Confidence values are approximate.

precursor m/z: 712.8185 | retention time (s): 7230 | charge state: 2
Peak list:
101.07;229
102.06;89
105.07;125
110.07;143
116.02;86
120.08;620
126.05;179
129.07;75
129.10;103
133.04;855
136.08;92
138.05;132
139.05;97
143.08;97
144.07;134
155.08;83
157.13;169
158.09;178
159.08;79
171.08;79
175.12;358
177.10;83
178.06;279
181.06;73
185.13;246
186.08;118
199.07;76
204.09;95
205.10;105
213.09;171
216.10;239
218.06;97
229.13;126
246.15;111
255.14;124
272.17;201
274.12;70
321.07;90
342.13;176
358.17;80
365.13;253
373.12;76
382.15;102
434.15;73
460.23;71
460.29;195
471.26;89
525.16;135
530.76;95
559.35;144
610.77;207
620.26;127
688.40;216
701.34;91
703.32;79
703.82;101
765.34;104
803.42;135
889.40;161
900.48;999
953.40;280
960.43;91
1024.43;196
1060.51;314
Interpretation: FGC[Carbamidomethyl]C[Carbamidomethyl]PDEVTLAR
Posterior probability: 0.99
Competing matches: none found
Mods: carbamidomethylation on C3 and carbamidomethylation on C4
Elemental formula: C59H93N17O20S2
Precursor error: +0.0 ppm
Bonds covered: 9 of 11
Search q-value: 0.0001
Taxon: Brugia malayi
Stretches of unproven order: F1-G2, T9-L10
Fragment ions: 900.48 is y8, 133.04 is imm C(cam), 120.08 is imm F, 175.12 is y1, 1060.51 is y9, 365.13 is b3, 185.13 is internal LA, 688.40 is y6, 610.77 is y10^2+, 460.29 is y4, 158.09 is y1-NH3, 342.13 is internal PDE, 213.09 is internal PD, 157.13 is internal LA-CO, 559.35 is y5, 525.16 is b4, 803.42 is y7, 229.13 is y2-NH3, 246.15 is y2, 205.10 is b2, 218.06 is internal GC[Carbamidomethyl], 530.76 is y9^2+, 321.07 is internal C[Carbamidomethyl]C[Carbamidomethyl], 102.06 is imm E, 177.10 is a2, 373.12 is internal C[Carbamidomethyl]PD

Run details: Source organism: Brugia malayi. Sample details: material: whole worms; time: adult male; treatment: PNGase F deglycosylation in 18O water; extract: total tryptic peptides (no enrichment). Peptides were generated by digestion with trypsin. The instrument used was Q Exactive.